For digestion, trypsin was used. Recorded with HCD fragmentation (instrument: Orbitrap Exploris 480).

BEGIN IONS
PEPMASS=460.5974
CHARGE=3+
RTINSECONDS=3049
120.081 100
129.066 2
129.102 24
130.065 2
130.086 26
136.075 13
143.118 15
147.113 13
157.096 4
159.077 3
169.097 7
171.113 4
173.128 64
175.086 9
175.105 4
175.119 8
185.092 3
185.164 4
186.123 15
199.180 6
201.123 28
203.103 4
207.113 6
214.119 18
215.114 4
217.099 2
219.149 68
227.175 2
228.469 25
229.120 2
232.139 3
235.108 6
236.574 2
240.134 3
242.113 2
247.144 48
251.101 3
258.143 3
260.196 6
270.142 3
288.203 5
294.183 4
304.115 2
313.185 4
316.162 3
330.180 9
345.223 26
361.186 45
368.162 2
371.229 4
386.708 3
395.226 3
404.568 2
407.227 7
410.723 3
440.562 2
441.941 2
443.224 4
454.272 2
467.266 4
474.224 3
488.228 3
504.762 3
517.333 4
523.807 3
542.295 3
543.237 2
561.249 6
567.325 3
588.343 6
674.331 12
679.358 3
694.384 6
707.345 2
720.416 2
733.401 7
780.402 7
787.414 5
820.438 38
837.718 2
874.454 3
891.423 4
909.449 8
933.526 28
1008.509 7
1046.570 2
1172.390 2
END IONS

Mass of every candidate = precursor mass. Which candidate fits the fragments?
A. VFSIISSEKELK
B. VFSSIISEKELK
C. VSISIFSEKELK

(A)

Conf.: secure, 99%
Fragment ions: immonium F = 120.081, y1-18 = 129.102, y1-17 = 130.086, y1 = 147.113, int SI-28 = 173.128, int II-28 = 199.180, int SI = 201.123, int FS-28 = 207.113, int FS-18 = 217.099, a2 = 219.149, int II = 227.175, int FS = 235.108, int EK-18 = 240.134, b2 = 247.144, int EK = 258.143, y2 = 260.196, int SSE = 304.115, b3-18 = 316.162, y3-18 = 371.229, y7(2+) = 410.723, y8(2+) = 467.266, y4 = 517.333, y9(2+) = 523.807, y10(2+) = 567.325, y6 = 733.401, y7 = 820.438, y8 = 933.526
Probable co-eluting peptide: TTGIVETHFTFK, charge 3, m/z 460.91; its peaks: b2 = 203.103, y2 = 294.183, y3 = 395.226, y4 = 542.295, y5 = 679.358, y6 = 780.402, y7 = 909.449, y8 = 1008.509